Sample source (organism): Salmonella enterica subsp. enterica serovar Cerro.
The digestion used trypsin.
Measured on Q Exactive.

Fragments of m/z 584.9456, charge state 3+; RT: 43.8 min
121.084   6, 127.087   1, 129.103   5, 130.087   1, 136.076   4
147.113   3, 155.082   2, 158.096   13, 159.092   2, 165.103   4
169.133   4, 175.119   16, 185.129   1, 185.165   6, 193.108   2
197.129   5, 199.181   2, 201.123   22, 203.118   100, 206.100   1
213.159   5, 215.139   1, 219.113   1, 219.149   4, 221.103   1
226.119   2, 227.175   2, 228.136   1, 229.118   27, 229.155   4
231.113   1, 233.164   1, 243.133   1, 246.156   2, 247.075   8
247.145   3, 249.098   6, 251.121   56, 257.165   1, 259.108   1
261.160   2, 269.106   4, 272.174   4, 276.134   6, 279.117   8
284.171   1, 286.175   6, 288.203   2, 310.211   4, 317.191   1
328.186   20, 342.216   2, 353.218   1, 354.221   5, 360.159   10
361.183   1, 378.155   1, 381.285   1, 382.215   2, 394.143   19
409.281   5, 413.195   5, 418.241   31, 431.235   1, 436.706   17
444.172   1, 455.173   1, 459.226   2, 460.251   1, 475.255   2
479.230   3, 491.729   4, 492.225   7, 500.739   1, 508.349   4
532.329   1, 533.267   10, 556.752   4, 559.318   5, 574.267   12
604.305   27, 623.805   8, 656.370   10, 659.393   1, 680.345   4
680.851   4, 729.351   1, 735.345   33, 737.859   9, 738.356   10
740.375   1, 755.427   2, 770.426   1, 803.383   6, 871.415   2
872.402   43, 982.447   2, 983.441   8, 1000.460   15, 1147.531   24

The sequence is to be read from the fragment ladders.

The precursor is at m/z 584.9456, its charge is 3+, and its neutral mass is 1751.815 Da.

y ions, from the C-terminus, starting at water plus a proton (19.018):
y1 175.119: +156.101 = R
y2 246.156: +71.037 = A
y3 317.191: +71.035 = A
y4 418.241: +101.050 = T
y5 533.267: +115.026 = D
y6 604.305: +71.038 = A
y7 735.345: +131.040 = M
y8 872.402: +137.057 = H
y9 1000.460: +128.058 = Q
y10 1147.531: +147.071 = F
From the final y ion to the full peptide (MH+): 605.29 = a gap (residues unknown)

Series: b; read from: N-terminus; start: a proton (1.007):
b2 279.117: +278.110 = a gap that fits D + Y, or F + M (order open)
b3 394.143: +115.026 = D

The complement of y 1147.531 lies 212.16 from b 394.143: a gap that fits L/I + V (order open)

That gives (278.110 Da)D(212.16 Da)FQHMADTAAR; these steps do not settle the rest.

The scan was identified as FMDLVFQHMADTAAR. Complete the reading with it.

FM accounts for the 278.110 gap (calc. 278.109).
LV accounts for the 212.16 gap (calc. 212.152).
Whole peptide: calculated 1751.812 Da, measured 1751.815.

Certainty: 0.99
Marked peaks: 175.119 is y1, 185.165 is internal LV-CO, 201.123 is internal DL-CO, 213.159 is internal LV, 219.149 is internal VF-CO, 229.118 is internal DL, 246.156 is y2, 247.075 is internal MD, 247.145 is internal VF, 251.121 is a2, 269.106 is internal HM, 276.134 is internal FQ, 279.117 is b2, 317.191 is y3, 328.186 is internal DLV, 360.159 is internal MDL, 394.143 is b3, 413.195 is internal FQH, 418.241 is y4, 436.706 is y8(2+), 455.173 is internal HMAD, 459.226 is internal MDLV, 475.255 is internal DLVF, 491.729 is y9-H2O(2+), 492.225 is y9-NH3(2+), 500.739 is y9(2+), 533.267 is y5, 574.267 is y10(2+), 604.305 is y6, 623.805 is y11(2+), 680.345 is y12(2+), 680.851 is y12(2+) isotope, 729.351 is y13-NH3(2+), 735.345 is y7, 737.859 is y13(2+), 738.356 is y13(2+) isotope, 803.383 is y14(2+), 872.402 is y8, 982.447 is y9-H2O, 983.441 is y9-NH3, 1000.460 is y9, 1147.531 is y10